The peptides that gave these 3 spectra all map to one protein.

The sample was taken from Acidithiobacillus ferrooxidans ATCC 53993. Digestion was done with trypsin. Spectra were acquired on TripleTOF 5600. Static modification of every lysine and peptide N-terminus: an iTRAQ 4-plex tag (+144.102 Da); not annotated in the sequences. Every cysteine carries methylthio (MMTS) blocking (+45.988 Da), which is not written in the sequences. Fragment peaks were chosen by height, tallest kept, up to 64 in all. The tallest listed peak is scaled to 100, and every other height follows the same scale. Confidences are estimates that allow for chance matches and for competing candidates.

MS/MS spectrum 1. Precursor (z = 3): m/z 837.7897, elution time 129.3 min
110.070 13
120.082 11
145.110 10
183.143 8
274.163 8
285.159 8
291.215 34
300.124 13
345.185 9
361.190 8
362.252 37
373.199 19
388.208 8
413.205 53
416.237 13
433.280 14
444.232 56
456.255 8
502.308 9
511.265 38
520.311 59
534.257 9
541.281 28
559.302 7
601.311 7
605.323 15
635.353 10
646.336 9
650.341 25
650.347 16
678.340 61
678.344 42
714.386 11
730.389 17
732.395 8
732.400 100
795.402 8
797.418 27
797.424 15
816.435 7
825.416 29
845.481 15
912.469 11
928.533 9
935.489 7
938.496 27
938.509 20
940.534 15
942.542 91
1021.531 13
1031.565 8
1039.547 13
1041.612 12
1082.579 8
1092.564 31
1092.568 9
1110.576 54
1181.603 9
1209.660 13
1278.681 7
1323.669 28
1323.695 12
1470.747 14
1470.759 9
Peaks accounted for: 291.215 y1, 362.252 y2, 433.280 y3, 520.311 y4, 635.353 y5, 732.400 y6, 845.481 y7, 942.542 y8, 1041.612 y9, 373.199 b3, 444.232 b4, 541.281 b5, 678.344 b6, 825.416 b7, 413.205 b7^2, 938.496 b8, 1039.547 b9, 1110.576 b10, 1209.660 b11, 605.323 b11^2, 1323.695 b12, 1470.759 b13, 502.308 y4-H2O, 714.386 y6-H2O, 1021.531 b9-H2O, 511.265 b9-H2O^2, 1092.568 b10-H2O, 416.237 a4, 650.347 a6, 797.418 a7, 361.190 VNF internal, 110.070 imm. H, 120.082 imm. F, 145.110 whole tag
Best candidate: GGNAPHFITAVNFVPLPDSAAK (firm, 99%)

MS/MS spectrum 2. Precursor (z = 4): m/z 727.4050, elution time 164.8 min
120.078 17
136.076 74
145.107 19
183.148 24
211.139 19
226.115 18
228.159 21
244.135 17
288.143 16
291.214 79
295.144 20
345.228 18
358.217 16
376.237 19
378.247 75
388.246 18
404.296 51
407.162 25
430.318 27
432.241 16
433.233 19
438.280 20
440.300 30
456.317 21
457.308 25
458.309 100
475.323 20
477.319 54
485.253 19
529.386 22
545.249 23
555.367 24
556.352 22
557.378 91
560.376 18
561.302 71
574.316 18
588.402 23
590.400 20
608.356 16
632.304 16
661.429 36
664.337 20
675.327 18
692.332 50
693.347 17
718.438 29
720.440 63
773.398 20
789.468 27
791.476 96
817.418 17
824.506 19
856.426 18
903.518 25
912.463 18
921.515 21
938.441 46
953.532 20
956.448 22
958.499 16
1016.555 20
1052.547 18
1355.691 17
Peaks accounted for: 291.214 y1, 378.247 y2, 477.319 y3, 590.400 y4, 661.429 y5, 824.506 y6, 953.532 y7, 345.228 b2, 458.309 b3, 557.378 b4, 720.440 b5, 791.476 b6, 440.300 b3-H2O, 430.318 a3, 529.386 a4, 136.076 imm. Y
Best candidate: ISLVYAPGASSYPIINYEYAIVSK (firm, 99%)

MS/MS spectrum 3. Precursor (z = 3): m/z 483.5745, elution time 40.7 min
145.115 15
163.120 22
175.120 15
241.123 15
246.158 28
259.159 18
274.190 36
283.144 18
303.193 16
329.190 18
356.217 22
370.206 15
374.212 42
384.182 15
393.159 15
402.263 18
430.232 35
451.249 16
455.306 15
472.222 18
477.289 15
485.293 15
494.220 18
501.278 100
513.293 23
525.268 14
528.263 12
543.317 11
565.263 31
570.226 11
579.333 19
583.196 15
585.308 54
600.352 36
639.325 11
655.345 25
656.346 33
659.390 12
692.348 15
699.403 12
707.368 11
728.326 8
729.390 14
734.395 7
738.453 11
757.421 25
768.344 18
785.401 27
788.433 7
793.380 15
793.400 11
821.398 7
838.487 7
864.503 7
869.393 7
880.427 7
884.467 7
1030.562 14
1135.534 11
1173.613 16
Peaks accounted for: 175.120 y1, 283.144 y5^2, 793.380 y7, 246.158 b1, 374.212 b2, 585.308 b4, 656.346 b5, 785.401 b6, 884.467 b7, 501.278 y5-CH4SO, 600.352 y6-CH4SO, 729.390 y7-CH4SO, 639.325 b5-NH3
Best candidate: TQPNAEVATAM[+15.9949]R (firm, 99%)

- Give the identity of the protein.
  Phosphate-binding protein PstS (pstS, A0A2W1JZK2).

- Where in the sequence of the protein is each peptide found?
  ISLVYAPGASSYPIINYEYAIVSK (285-308), TQPNAEVATAMR (309-320), GGNAPHFITAVNFVPLPDSAAK (331-352).

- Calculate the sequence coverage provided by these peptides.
  58 out of 362 residues (16%).